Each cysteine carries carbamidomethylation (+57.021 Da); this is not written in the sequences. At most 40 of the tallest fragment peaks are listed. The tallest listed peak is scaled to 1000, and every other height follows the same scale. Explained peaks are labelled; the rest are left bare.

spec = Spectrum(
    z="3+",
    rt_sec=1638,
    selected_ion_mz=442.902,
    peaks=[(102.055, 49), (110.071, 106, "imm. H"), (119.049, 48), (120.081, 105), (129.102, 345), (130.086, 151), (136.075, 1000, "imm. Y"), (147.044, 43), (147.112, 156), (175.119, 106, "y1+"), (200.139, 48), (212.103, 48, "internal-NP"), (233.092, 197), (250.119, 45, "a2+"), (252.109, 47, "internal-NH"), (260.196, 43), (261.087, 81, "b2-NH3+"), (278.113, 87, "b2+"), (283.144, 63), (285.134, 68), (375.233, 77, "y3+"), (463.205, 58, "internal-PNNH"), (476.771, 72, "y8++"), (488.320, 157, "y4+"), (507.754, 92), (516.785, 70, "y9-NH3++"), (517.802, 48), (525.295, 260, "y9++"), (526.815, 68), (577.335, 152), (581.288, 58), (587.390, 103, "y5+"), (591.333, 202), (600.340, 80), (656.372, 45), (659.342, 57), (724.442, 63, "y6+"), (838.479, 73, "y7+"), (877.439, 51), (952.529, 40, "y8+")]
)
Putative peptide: YNPNNHVLTVR (99%)
Molecular formula: C58H91N19O17; Matched intensity: 53%; Order taken from the database: Y1-N2, T9-V10

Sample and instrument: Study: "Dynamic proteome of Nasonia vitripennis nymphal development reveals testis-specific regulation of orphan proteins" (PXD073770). Biological source: Nasonia vitripennis. enzyme=trypsin. Measured on Q Exactive HF.